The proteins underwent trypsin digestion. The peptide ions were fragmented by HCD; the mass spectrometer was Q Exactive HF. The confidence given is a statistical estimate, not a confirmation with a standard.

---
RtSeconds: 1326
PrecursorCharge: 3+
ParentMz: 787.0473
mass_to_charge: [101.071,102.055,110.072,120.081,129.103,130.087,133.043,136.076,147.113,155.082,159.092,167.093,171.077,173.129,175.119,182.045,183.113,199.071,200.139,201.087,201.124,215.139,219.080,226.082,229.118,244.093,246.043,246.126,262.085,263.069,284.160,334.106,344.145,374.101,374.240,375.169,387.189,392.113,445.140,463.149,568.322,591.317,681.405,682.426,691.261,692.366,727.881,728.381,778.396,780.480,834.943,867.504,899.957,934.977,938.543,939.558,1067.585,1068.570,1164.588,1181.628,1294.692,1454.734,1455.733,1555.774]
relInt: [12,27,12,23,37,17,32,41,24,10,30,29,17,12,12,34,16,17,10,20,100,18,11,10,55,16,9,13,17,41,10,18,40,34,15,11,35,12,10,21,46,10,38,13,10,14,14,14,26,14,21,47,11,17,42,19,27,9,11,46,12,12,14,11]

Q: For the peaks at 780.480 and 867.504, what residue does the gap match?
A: The peaks are 87.024 apart, matching serine (S) with residue mass 87.032.

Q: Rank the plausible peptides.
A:
* VEDM[+15.9949]AELTC[+57.0215]LNEASVLH[+57.0215]NLK [90%]

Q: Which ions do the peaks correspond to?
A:
m/z 147.113: y1
m/z 374.240: y3
m/z 568.322: y4
m/z 681.405: y5
m/z 780.480: y6
m/z 867.504: y7
m/z 938.543: y8
m/z 1067.585: y9
m/z 1181.628: y10
m/z 591.317: y10^2+
m/z 1454.734: y12
m/z 727.881: y12^2+
m/z 778.396: y13^2+
m/z 834.943: y14^2+
m/z 934.977: y16^2+
m/z 229.118: b2
m/z 344.145: b3
m/z 691.261: b6
m/z 129.103: y1-H2O
m/z 130.087: y1-NH3
m/z 201.124: a2
m/z 201.087: int AE
m/z 215.139: int LT
m/z 219.080: int M[+15.9949]A
m/z 226.082: int NE-H2O
m/z 244.093: int NE
m/z 262.085: int TC[+57.0215]
m/z 263.069: int DM[+15.9949]
m/z 334.106: int DM[+15.9949]A
m/z 374.101: int EDM[+15.9949]-H2O
m/z 375.169: int LTC[+57.0215]
m/z 387.189: int EASV
m/z 392.113: int EDM[+15.9949]
m/z 463.149: int EDM[+15.9949]A
m/z 102.055: imm E
m/z 110.072: imm H
m/z 133.043: imm C(cam)
m/z 728.381: y12^2+ isotope
m/z 1455.733: y12 isotope

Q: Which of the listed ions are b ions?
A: b2, b3 and b6.